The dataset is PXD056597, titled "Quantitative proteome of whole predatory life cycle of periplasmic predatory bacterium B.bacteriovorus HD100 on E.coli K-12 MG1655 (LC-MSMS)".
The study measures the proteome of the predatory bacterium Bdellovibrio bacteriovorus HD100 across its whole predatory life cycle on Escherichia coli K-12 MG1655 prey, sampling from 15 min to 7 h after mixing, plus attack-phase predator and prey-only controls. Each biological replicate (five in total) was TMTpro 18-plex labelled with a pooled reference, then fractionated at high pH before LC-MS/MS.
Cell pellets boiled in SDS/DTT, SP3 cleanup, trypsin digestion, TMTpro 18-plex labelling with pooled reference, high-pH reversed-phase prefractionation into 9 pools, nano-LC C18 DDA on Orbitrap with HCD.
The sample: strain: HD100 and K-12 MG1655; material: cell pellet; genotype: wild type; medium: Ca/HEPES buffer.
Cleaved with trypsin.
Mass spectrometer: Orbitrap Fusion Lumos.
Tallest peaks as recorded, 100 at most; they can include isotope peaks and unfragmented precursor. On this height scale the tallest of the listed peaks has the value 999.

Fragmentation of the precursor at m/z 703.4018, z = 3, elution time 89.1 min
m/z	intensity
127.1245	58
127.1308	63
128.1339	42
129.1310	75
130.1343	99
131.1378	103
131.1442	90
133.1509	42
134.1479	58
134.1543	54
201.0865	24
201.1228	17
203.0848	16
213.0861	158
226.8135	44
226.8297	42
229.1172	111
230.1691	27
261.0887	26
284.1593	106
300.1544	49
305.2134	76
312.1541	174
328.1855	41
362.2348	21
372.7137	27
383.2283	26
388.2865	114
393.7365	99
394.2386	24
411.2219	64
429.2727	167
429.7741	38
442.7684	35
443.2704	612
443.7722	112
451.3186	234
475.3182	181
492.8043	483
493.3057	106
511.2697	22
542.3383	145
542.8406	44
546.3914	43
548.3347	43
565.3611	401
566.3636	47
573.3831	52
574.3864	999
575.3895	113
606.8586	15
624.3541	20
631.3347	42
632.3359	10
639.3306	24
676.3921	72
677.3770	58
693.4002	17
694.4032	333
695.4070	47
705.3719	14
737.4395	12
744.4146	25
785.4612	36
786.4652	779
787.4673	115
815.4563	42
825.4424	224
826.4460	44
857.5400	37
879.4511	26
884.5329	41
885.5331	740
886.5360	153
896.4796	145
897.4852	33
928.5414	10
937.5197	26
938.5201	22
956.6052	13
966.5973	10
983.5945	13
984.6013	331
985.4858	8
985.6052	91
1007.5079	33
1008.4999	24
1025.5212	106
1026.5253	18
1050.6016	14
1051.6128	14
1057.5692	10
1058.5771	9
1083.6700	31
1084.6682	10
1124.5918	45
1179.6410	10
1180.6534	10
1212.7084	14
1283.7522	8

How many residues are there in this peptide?
14 residues in total.

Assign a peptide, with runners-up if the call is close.
[+304.2071]-GLVPDVVVEAMENK[+304.2071] (very high, 99%)

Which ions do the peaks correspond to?
127.1245 is reporter ion, 127.1308 is reporter ion, 128.1339 is reporter ion, 129.1310 is reporter ion, 130.1343 is reporter ion, 131.1378 is reporter ion, 131.1442 is reporter ion, 133.1509 is reporter ion, 134.1479 is reporter ion, 134.1543 is reporter ion, 201.0865 is int(EA), 201.1228 is int(VE-CO), 203.0848 is int(AM), 213.0861 is int(PD), 229.1172 is int(VE), 261.0887 is int(ME), 300.1544 is int(VEA), 305.2134 is intact tag, 312.1541 is int(VPD), 328.1855 is int(VVE), 362.2348 is b1, 411.2219 is int(VPDV), 451.3186 is y1, 475.3182 is b2, 546.3914 is a3, 548.3347 is y2-NH3, 565.3611 is y2, 566.3636 is y2 iso1, 574.3864 is b3, 575.3895 is b3 iso1, 639.3306 is int(PDVVVE), 676.3921 is y3-H2O, 677.3770 is y3-NH3, 694.4032 is y3, 695.4070 is y3 iso1, 786.4652 is b5, 787.4673 is b5 iso1, 825.4424 is y4, 826.4460 is y4 iso1, 857.5400 is a6, 879.4511 is y5-NH3, 885.5331 is b6, 886.5360 is b6 iso1, 896.4796 is y5, 897.4852 is y5 iso1, 956.6052 is a7, 966.5973 is b7-H2O, 984.6013 is b7, 985.6052 is b7 iso1, 1007.5079 is y6-H2O, 1025.5212 is y6, 1026.5253 is y6 iso1, 1083.6700 is b8, 1084.6682 is b8 iso1, 1124.5918 is y7, 1212.7084 is b9, 1283.7522 is b10

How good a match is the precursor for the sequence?
Calc. m/z 703.4021, error -0.4 ppm.

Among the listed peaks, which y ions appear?
y1, y2, y3, y4, y5, y6 and y7.

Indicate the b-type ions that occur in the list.
b1, b2, b3, b5, b6, b7, b8, b9 and b10.